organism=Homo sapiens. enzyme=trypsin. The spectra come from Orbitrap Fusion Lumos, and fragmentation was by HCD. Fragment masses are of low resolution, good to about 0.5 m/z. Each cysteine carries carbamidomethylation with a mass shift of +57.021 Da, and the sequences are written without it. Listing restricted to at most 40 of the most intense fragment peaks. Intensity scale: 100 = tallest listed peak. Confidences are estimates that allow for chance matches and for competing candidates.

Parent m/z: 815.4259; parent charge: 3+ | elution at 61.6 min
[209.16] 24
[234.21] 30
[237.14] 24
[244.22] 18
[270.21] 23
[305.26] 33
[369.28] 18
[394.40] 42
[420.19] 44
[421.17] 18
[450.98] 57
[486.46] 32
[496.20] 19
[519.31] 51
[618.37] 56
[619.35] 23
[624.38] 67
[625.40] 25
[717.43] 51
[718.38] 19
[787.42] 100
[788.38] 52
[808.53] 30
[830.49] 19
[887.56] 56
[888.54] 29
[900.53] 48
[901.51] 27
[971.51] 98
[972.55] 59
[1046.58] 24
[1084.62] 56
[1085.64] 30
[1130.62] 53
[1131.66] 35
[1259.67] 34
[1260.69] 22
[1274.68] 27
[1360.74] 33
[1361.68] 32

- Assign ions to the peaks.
  y(2) +SK 234.21, y(3) +A 305.26, y(4) +D 420.19, y(5) +V 519.31, y(6) +V 618.37, y(7) +V 717.43, y(8) +L 830.49, y(9) +G 887.56, y(11) +DQ 1130.62, y(12) +E 1259.67, y(13) +T 1360.74, b(2) +HV 237.14, b(5) +TTG 496.20, b(6) +Q 624.38, b(7) +Y 787.42, b(7)^2 394.40, b(8) +L 900.53, b(8)^2 450.98, b(9) +A 971.51, b(9)^2 486.46, b(10) +L 1084.62, a(2) 209.16, y(6) isotope 619.35, b(6) isotope 625.40, y(7) isotope 718.38, b(7) isotope 788.38, y(9) isotope 888.54, b(8) isotope 901.51, b(9) isotope 972.55, b(10) isotope 1085.64, y(11) isotope 1131.66, y(12) isotope 1260.69, y(13) isotope 1361.68

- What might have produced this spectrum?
  1. HVTTGQYLALTEDQGLVVVDASK (0.99)

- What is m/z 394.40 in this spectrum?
  The m/z 394.40 peak is b(7)^2, meaning the first 7 residues (HVTTGQY), charge 2+.

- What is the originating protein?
  Ryanodine receptor 1 (RYR1, P21817), residues 283 to 305.

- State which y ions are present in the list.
  y2, y3, y4, y5, y6, y7, y8, y9, y11, y12 and y13.